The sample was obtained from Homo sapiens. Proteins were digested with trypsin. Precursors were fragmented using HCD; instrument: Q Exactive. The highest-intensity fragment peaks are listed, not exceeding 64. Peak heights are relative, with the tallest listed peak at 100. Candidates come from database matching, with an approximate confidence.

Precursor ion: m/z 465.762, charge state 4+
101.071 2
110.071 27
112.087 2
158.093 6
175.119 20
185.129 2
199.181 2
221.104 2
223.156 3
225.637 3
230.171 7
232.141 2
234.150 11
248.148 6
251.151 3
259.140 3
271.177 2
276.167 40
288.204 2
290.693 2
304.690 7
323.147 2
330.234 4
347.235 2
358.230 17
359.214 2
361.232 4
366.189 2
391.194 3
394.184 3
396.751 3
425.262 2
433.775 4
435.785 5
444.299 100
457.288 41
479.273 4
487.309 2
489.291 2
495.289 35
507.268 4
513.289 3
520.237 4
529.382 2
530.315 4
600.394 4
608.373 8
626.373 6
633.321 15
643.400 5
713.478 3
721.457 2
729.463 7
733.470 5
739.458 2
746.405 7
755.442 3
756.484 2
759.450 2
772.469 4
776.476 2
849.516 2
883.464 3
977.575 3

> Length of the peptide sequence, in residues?
The peptide has 14 residues.

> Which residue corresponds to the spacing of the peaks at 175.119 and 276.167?
gap=101.048; residue=threonine (T); residue mass=101.048

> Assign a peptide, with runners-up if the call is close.
* (tmt)-QHIIAGQHILEDTR (prob. 0.99)

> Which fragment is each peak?
175.119 y1, 276.167 y2, 391.194 y3, 520.237 y4, 633.321 y5, 746.405 y6, 883.464 y7, 358.230 b1, 495.289 b2, 248.148 b2++, 608.373 b3, 304.690 b3++, 721.457 b4, 361.232 b4++, 396.751 b5++, 849.516 b6, 425.262 b6++, 977.575 b7, 489.291 b7++, 158.093 y1-NH3, 259.140 y2-NH3, 330.234 a1, 185.129 int IA, 223.156 int HI-CO, 251.151 int HI, 323.147 int GQH, 394.184 int AGQH, 101.071 Imm-Q, 110.071 Imm-H, 112.087 Imm-R-NH3, 230.171 tag ion